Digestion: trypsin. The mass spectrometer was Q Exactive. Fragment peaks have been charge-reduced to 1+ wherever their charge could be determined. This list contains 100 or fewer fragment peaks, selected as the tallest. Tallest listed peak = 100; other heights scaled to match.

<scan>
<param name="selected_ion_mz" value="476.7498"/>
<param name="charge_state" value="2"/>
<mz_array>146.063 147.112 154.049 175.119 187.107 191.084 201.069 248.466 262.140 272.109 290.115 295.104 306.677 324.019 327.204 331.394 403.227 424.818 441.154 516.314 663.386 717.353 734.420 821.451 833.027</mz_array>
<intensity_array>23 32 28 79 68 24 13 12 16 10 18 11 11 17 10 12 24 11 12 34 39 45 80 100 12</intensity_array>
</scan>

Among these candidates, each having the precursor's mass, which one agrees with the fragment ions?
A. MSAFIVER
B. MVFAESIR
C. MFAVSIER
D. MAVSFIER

It's A: MSAFIVER.

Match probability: 0.99
Interpreted peaks:
- 175.119: y1
- 191.084: a2
- 201.069: b2-18
- 272.109: b3-18
- 290.115: b3
- 403.227: y3
- 516.314: y4
- 663.386: y5
- 734.420: y6
- 821.451: y7